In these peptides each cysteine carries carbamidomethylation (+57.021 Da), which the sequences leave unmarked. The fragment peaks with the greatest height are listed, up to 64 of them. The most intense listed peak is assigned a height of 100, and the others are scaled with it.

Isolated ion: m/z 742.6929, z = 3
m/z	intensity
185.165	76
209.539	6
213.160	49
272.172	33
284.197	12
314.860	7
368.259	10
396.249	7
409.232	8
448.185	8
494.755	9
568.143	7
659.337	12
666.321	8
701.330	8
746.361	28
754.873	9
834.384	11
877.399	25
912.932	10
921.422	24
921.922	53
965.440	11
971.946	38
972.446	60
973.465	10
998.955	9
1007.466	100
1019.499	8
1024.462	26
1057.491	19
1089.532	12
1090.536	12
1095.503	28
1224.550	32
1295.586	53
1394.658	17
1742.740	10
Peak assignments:
ion	m/z
y2 +PR	272.17
y3 +H	409.23
y6 +SSY	746.36
y7 +M	877.40
y8 +F	1024.46
y9 +A	1095.50
y10 +E	1224.55
y11 +A	1295.59
y12 +V	1394.66
y14++ +CL	834.38
y16++ +SS	921.42
y17++ +T	971.95
y18++ +A	1007.47
b2 +LV	213.16
b3 +A	284.20
y18-NH3++	998.96
b7-H2O	701.33
a2	185.17
internal-SSCL	448.19
y17++ iso1	972.45
What it could be:
#1 LVATSSCLVAEAFMSSYHPR (99%)
Theoretical neutral mass: 2225.0609 Da
Mass error: -1.8 ppm
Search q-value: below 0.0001
Protein: Glucose--fructose oxidoreductase (gfo, A0A0D8FUJ7)
Location: 108-127
Stretches of unproven order: L1-V2, C7-L8, S15-Y17, P19-R20

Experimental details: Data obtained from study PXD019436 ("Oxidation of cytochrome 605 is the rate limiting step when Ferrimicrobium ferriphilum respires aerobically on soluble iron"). Organism: Ferrimicrobium acidiphilum DSM 19497. Sample conditions: strain: DSM 19497; material: cells. Protease for the digest: trypsin. Instrument: Orbitrap Fusion (fragmentation by HCD).